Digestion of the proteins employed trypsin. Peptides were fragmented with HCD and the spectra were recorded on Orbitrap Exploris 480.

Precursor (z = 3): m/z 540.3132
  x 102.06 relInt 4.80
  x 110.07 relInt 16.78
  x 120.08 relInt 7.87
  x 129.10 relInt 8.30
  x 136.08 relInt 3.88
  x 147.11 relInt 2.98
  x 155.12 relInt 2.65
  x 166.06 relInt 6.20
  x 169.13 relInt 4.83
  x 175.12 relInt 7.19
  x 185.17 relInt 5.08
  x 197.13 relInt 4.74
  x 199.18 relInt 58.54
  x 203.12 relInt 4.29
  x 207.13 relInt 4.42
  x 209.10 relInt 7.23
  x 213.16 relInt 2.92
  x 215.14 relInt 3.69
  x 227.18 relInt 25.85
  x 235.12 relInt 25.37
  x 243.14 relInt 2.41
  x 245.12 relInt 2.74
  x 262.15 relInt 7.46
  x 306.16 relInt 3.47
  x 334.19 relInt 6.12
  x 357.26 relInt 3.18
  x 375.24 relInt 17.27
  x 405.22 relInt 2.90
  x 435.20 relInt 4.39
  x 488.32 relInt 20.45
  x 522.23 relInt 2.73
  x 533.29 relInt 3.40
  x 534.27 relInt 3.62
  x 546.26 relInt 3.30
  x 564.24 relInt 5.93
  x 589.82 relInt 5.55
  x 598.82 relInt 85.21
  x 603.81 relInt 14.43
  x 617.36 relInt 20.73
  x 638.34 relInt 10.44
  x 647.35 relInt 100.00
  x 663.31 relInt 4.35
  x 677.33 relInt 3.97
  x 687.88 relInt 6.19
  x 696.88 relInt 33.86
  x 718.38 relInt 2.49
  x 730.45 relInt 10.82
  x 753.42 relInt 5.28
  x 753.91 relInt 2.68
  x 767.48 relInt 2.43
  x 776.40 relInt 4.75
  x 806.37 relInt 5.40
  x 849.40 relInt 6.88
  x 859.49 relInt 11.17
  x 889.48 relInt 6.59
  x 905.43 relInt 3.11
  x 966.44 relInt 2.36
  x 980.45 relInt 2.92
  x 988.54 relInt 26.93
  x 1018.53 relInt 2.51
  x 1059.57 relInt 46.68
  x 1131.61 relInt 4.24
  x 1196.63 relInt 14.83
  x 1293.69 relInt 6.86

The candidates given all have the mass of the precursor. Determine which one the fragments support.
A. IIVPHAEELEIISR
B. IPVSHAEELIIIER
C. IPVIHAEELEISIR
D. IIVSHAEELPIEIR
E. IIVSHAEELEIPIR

A - IIVPHAEELEIISR.

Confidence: 0.99
Matched peaks:
immonium E	102.06
immonium H	110.07
VP-28 internal	169.13
y1	175.12
IV-28 internal	185.17
VP internal	197.13
a2	199.18
PH-28 internal	207.13
HA internal	209.10
IV internal	213.16
EL-28 internal	215.14
b2	227.18
PH internal	235.12
EL internal	243.14
y2-17	245.12
y2	262.15
PHA internal	306.16
VPH internal	334.19
y3	375.24
VPHA internal	405.22
PHAE internal	435.20
y4	488.32
PHAEE internal	564.24
y10-18^2	589.82
y10^2	598.82
y5	617.36
y11-18^2	638.34
y11^2	647.35
PHAEEL internal	677.33
y12-18^2	687.88
y12^2	696.88
y6	730.45
y13^2	753.42
y7	859.49
b8	889.48
y8	988.54
y9	1059.57
b10	1131.61
y10	1196.63
y11	1293.69